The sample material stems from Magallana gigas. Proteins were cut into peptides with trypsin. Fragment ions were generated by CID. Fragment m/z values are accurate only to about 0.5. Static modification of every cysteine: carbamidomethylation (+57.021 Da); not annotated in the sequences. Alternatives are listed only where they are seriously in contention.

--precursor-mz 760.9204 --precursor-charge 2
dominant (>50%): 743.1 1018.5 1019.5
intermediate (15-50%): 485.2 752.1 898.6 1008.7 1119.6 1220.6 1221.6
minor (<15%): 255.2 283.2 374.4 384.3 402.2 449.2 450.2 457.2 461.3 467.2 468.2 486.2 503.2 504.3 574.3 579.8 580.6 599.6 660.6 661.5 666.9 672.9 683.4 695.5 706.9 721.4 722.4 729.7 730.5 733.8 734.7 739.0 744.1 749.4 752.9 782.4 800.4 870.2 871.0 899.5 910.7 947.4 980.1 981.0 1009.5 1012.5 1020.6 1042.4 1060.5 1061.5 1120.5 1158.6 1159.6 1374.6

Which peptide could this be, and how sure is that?
GGSVTTPSLFISNLK
Conf.: 99%
Could also be: none found

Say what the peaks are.
283.2 (b4-H2O), 384.3 (b5-H2O), 402.2 (b5), 461.3 (y4), 485.2 (b6-H2O), 503.2 (b6), 504.3 (b6 isotope), 574.3 (y5), 721.4 (y6), 722.4 (y6 isotope), 752.1 (precursor-H2O++), 782.4 (b9-H2O), 800.4 (b9), 947.4 (b10), 1018.5 (y9), 1019.5 (y9 isotope), 1060.5 (b11), 1061.5 (b11 isotope), 1119.6 (y10), 1120.5 (y10 isotope), 1220.6 (y11), 1221.6 (y11 isotope), 1374.6 (b14)

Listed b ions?
b5, b6, b9, b10, b11 and b14.

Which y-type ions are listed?
y4, y5, y6, y9, y10 and y11.

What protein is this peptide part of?
Hemicentin-1 (A0A8W8JEA8), residues 450 to 464 (other genes whose proteins hold it: 1).

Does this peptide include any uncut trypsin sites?
Missed sites: 0.